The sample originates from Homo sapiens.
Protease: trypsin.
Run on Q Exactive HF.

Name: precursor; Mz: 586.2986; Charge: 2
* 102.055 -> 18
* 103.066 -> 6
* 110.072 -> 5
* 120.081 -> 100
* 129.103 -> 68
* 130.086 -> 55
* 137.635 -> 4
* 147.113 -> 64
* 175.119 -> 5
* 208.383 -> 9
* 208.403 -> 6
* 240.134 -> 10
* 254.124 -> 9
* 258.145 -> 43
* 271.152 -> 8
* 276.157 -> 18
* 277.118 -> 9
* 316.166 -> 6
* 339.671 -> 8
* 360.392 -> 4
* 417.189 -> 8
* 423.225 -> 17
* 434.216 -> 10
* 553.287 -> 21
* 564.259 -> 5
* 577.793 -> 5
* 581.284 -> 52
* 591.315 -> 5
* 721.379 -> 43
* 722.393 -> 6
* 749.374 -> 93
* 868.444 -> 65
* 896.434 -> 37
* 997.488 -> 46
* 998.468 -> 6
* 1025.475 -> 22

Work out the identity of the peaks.
y1 +K = 147.113 | y2 +E = 276.157 | y3 +F = 423.225 | y5 +PA = 591.315 | b2 +NR = 271.152 | b3 +Y = 434.216 | b4 +F = 581.284 | b5(2+) +P = 339.671 | b6 +A = 749.374 | b7 +F = 896.434 | b8 +E = 1025.475 | y1-H2O = 129.103 | y1-NH3 = 130.086 | y2-H2O = 258.145 | b2-NH3 = 254.124 | b3-NH3 = 417.189 | b4-NH3 = 564.259 | a4 = 553.287 | a6 = 721.379 | a7 = 868.444 | a8 = 997.488 | precursor-NH3(2+) = 577.793 | internal FE = 277.118 | internal FPA = 316.166 | Imm-E = 102.055 | Imm-F = 120.081

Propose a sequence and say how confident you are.
NRYFPAFEK (prob. 0.99)

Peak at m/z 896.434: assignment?
That peak, m/z 896.434, is b7: the first 7 residues (NRYFPAF), charge 1+.